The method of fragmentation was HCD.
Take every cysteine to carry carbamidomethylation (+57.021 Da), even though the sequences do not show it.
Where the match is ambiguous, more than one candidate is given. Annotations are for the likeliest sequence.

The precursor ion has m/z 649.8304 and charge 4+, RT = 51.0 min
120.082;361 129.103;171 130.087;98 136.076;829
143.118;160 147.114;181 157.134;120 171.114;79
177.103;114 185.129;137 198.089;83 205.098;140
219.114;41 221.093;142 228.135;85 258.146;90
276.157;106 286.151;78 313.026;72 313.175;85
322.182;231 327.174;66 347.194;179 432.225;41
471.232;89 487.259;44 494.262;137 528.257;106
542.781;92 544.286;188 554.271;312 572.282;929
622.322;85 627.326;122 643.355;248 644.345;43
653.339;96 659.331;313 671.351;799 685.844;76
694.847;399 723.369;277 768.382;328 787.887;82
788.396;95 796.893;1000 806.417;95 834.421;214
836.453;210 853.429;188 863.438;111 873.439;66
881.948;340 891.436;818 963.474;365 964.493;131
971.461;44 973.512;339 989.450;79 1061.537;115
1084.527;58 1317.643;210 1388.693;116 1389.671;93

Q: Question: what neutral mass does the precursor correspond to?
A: The expression (m/z − 1.00728) × 4 evaluates to 2595.292 Da.

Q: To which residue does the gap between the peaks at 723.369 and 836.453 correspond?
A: The match is leucine or isoleucine (L/I): gap 113.084, residue mass 113.084.

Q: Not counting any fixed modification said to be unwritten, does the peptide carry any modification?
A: Yes: acetylation on the N-terminus.

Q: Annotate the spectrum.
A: 796.893 [y14++], 572.282 [b5], 136.076 [imm. Y], 891.436 [b8], 671.351 [b6], 694.847 [y12++], 963.474 [y17++], 120.082 [imm. F], 881.948 [y16++], 973.512 [y8], 768.382 [y13++], 659.331 [y11++], 554.271 [b5-H2O], 723.369 [y6], 643.355 [a6], 834.421 [b7], 1317.643 [y11], 836.453 [y7], 544.286 [a5], 853.429 [y15++], 147.114 [y1], 347.194 [y3], 129.103 [y1-H2O], 143.118 [internal-GL-CO], 221.093 [internal-YG], 205.098 [internal-GF], 494.262 [y4], 1388.693 [y12], 1061.537 [b10], 177.103 [internal-GF-CO], 863.438 [a8], 276.157 [y2], 130.087 [y1-NH3], 653.339 [b6-H2O], 788.396 [y14-H2O++ isotope], 806.417 [a7], 542.781 [y9-NH3++], 258.146 [y2-H2O], 471.232 [b4], 228.135 [internal-GLG], 622.322 [y5], 787.887 [y14-H2O++], 171.114 [internal-GL], 286.151 [b2], 685.844 [y12-H2O++], 327.174 [b6-H2O++], 873.439 [y16-NH3++], 487.259 [y8++], 219.114 [internal-FA]

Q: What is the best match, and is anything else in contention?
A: (+42.01)-SRANTVYGLGFASEQHLTQFAEK (99%)

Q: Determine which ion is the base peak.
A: m/z 796.893 represents y14++, namely the last 14 residues (GFASEQHLTQFAEK), charge 2+.

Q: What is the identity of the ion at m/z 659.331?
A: m/z 659.331 is identified as y11++, representing the last 11 residues (SEQHLTQFAEK), charge 2+.

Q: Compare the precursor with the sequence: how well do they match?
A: A theoretical m/z of 649.8252 puts the error at +8.0 ppm.

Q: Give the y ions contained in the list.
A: y1, y2, y3, y4, y5, y6, y7, y8, y11, y12, y13, y14, y15, y16 and y17.